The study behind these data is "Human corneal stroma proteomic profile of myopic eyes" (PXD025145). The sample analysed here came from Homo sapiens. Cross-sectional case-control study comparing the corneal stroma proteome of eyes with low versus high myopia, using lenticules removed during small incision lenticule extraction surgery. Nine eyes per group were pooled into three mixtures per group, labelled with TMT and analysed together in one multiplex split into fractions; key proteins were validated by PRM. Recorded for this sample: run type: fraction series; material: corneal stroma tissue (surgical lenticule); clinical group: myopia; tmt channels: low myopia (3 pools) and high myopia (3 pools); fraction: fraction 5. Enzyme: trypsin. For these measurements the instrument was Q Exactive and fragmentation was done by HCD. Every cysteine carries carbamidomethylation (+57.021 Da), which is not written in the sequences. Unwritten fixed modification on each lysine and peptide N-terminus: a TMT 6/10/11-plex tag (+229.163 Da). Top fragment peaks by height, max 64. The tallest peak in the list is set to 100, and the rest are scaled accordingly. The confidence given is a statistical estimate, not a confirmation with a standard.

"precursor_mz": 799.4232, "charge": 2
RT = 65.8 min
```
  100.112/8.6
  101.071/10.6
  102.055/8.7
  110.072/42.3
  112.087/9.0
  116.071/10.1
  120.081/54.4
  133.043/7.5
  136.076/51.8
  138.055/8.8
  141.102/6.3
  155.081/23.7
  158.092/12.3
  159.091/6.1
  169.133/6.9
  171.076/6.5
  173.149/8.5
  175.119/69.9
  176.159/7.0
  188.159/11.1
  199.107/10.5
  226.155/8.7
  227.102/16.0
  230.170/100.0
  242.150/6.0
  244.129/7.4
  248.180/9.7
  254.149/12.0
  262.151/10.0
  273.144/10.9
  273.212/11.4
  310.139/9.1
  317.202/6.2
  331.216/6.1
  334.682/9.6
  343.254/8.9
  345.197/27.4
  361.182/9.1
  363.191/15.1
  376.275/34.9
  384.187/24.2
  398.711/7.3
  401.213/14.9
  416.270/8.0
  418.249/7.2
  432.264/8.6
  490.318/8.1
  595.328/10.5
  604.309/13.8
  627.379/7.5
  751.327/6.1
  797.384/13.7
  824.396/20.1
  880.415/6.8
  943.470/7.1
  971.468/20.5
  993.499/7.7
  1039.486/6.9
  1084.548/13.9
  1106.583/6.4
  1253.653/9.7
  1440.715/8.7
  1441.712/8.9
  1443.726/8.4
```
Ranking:
- DTGTYGFLLPER, 0.99
Mods: only the fixed ones | Monoisotopic mass: 1596.8351 Da | Precursor error: -2.0 ppm | Explained intensity: 50% | Bond coverage: 7 of 11 | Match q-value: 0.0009 | Protein: Carboxypeptidase B2 (CPB2, Q96IY4) | Order not fixed by the main ion series: T2-T4, Y5-G6, P10-E11
Ions assigned: 102.055 = immonium E | 112.087 = immonium R-NH3 | 120.081 = immonium F | 136.076 = immonium Y | 158.092 = y(1)-NH3 | 175.119 = y(1) | 230.170 = tag ion | 317.202 = a(1) | 345.197 = b(1) | 384.187 = y(3)-NH3 | 401.213 = y(3) | 418.249 = a(2) | 604.309 = b(4) | 627.379 = y(5) | 824.396 = b(6) | 943.470 = a(7) | 971.468 = b(7) | 1084.548 = b(8) | 1253.653 = y(11)